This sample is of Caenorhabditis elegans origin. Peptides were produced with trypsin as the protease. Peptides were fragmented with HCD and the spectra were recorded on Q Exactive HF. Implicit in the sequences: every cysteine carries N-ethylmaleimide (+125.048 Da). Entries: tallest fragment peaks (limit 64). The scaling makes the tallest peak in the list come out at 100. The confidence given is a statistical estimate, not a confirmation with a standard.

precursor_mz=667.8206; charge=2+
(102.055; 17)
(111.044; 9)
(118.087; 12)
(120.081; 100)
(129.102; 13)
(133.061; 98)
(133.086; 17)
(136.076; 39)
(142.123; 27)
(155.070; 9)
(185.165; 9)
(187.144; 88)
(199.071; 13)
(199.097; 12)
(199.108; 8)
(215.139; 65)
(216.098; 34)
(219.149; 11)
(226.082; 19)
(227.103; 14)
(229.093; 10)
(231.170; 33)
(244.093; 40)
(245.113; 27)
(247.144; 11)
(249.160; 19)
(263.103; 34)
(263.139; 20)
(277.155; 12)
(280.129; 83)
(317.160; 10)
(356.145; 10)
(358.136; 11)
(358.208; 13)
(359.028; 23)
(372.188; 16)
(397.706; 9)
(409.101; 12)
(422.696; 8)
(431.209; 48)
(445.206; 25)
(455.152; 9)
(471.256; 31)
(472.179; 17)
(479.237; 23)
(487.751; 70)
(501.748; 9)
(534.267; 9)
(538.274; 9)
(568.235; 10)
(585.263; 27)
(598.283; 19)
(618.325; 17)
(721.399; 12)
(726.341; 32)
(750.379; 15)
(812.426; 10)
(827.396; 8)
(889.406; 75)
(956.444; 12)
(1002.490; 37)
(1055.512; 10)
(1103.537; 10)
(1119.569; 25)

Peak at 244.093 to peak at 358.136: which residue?
It works out to 114.043, which fits asparagine (N) (residue mass 114.043).

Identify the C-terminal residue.
Asparagine, N.

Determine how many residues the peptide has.
10 amino acid residues.

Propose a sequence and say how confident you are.
NENNLK(gg)EVFN - firm

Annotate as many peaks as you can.
133.061  y1
280.129  y2
750.379  y5
244.093  b2
358.136  b3
472.179  b4
585.263  b5
827.396  b6
956.444  b7
1055.512  b8
263.103  y2-NH3
226.082  b2-H2O
455.152  b4-NH3
568.235  b5-NH3
216.098  a2
471.256  internal K(gg)EV
618.325  internal K(gg)EVF
102.055  imm. E
120.081  imm. F